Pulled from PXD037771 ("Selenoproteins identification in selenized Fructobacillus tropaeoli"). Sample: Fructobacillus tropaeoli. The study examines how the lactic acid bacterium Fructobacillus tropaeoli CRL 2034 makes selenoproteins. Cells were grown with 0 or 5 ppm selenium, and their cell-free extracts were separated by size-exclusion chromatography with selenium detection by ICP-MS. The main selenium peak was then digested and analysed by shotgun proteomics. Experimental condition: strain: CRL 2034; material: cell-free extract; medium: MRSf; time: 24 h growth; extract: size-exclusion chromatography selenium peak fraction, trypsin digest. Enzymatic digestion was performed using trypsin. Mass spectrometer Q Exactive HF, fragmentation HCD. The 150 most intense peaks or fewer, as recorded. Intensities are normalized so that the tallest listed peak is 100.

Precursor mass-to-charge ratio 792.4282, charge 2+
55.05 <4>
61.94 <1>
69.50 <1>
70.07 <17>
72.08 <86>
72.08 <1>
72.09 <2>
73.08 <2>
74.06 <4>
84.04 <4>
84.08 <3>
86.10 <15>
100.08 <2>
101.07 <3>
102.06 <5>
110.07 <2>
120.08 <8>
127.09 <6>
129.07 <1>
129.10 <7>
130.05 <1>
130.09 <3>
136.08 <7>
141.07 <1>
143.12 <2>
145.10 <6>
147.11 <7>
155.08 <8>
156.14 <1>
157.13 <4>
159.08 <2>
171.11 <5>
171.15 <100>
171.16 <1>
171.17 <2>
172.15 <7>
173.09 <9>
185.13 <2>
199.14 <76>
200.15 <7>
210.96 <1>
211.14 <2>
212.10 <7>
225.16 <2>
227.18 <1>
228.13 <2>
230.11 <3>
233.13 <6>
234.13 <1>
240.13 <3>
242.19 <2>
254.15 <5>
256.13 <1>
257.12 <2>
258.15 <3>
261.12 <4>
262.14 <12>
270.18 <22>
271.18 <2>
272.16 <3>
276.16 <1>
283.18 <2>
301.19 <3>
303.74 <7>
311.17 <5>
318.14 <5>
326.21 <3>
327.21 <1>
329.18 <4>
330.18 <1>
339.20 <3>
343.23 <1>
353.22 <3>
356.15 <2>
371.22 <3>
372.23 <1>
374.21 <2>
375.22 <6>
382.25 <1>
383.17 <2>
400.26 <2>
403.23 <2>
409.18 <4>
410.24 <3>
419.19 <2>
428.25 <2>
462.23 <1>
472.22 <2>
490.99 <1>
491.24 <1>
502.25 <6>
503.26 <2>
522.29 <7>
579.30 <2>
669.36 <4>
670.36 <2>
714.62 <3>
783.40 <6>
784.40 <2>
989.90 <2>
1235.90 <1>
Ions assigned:
ion	m/z
y1 +K	147.11
y2 +D	262.14
y3 +L	375.22
y4 +F	522.29
y5 +F	669.36
y6 +N	783.40
b2 +VV	199.14
b3 +A	270.18
b4 +T	371.22
b5 +G	428.25
y1-H2O	129.10
y1-NH3	130.09
b4-H2O	353.22
b5-H2O	410.24
a2	171.15
a3	242.19
a4	343.23
a5	400.26
int(GP-CO)	127.09
int(TG-H2O)	141.07
int(VA-CO)	143.12
int(AT-CO)	145.10
int(GP)	155.08
int(TG)	159.08
int(VA)	171.11
int(AT)	173.09
int(ATG-H2O)	212.10
int(IN)	228.13
int(ATG)	230.11
int(PY-CO)	233.13
int(VAT-H2O)	254.15
int(TGP)	256.13
int(PY)	261.12
int(VAT)	272.16
int(GPY)	318.14
int(VATG)	329.18
int(PYI)	374.21
int(NFF)	409.18
P immonium	70.07
V immonium	72.08
T immonium	74.06
K-NH3 immonium	84.08
L/I immonium	86.10
F immonium	120.08
Y immonium	136.08
V immonium iso1	73.08
a2 iso1	172.15
b2 iso1	200.15
b3 iso1	271.18
b4 iso1	372.23
y5 iso1	670.36
y6 iso1	784.40
Call: VVATGPYINFFLDK (0.99)
Molecular formula: C77H114N16O20
Monoisotopic mass: 1582.8395 Da
Matched intensity: 83%
Cleavages seen: 10 of 13
From protein: Arginine--tRNA ligase (argS, A0ABM9MSD0)
Stretches of unproven order: P6-I8